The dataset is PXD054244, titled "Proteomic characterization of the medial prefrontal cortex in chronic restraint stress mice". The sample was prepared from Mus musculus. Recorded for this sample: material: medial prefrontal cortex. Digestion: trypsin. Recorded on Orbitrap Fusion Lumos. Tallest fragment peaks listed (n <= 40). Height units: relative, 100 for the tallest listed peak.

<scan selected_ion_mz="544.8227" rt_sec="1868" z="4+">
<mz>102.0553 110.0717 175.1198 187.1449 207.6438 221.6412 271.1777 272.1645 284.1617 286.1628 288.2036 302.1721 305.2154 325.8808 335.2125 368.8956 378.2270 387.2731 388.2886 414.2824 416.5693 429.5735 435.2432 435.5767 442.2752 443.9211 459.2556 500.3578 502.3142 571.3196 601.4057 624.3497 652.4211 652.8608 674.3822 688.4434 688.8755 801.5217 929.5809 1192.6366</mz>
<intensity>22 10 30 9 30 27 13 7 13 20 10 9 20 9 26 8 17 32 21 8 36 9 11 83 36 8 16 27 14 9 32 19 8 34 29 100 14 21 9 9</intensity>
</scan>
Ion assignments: 102.0553 Imm-E, 110.0717 Imm-H, 175.1198 y1, 221.6412 b1^2+, 271.1777 y2-NH3, 284.1617 internal-IST-H2O, 286.1628 b2^2+, 288.2036 y2, 302.1721 internal-IST, 305.2154 tag ion, 335.2125 b3^3+, 378.2270 b4^3+, 387.2731 y3, 414.2824 a1, 416.5693 b5^3+, 435.5767 b6^3+, 442.2752 b1, 459.2556 b7^3+, 500.3578 y4, 502.3142 b3^2+, 571.3196 b2, 601.4057 y5, 624.3497 b5^2+, 652.8608 b6^2+, 688.4434 y6, 801.5217 y7, 929.5809 y9
Best hit: [TMTpro]-HEK[TMTpro]EDGAISTIVLR
Certainty: confident, 99%
Mods: a TMTpro tag on the N-terminus and a TMTpro tag on K3
Elemental formula: C83[13C]14H164N22[15N]4O29
Precursor error: +5.0 ppm
Matched intensity: 80%
Cleavages seen: 13 of 13
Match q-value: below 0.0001
Measured neutral mass: 2175.262 Da
Stretches of unproven order: none